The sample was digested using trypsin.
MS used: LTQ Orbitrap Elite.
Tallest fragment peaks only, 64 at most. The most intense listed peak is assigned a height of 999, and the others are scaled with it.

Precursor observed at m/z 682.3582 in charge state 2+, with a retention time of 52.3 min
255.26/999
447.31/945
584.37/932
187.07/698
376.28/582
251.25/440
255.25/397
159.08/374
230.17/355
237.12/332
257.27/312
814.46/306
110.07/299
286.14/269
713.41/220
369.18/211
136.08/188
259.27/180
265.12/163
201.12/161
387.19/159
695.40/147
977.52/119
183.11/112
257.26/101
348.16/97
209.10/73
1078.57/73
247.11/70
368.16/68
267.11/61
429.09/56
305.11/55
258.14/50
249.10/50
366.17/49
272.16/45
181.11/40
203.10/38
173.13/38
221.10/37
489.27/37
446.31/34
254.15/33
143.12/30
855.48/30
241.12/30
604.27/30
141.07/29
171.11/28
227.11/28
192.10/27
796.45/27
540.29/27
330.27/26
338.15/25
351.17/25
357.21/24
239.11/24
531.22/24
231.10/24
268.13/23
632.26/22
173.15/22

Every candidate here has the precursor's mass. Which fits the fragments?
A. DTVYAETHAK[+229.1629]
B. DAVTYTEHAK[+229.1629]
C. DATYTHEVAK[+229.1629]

B
Compare the matched b and y ions: 4 for A, 11 for B and 3 for C.

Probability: 0.99
Annotated peaks: 110.07 = H immonium; 136.08 = Y immonium; 143.12 = internal AV-CO; 159.08 = a2; 171.11 = internal AV; 173.13 = internal VT-CO; 181.11 = internal HA-CO; 183.11 = internal VT-H2O; 187.07 = b2; 201.12 = internal VT; 203.10 = internal TE-CO; 209.10 = internal HA; 230.17 = cleaved tag; 231.10 = internal TE; 237.12 = internal TY-CO; 239.11 = internal EH-CO; 247.11 = internal TY-H2O; 249.10 = internal EH-H2O; 254.15 = internal AVT-H2O; 258.14 = a3; 265.12 = internal TY; 267.11 = internal EH; 268.13 = b3-H2O; 272.16 = internal AVT; 286.14 = b3; 338.15 = internal EHA; 348.16 = internal TYT-H2O; 366.17 = internal TYT; 368.16 = internal TEH; 369.18 = b4-H2O; 376.28 = y1; 387.19 = b4; 447.31 = y2; 489.27 = y6 2+; 531.22 = internal YTEH; 584.37 = y3; 695.40 = y4-H2O; 713.41 = y4; 796.45 = y5-H2O; 814.46 = y5; 977.52 = y6; 1078.57 = y7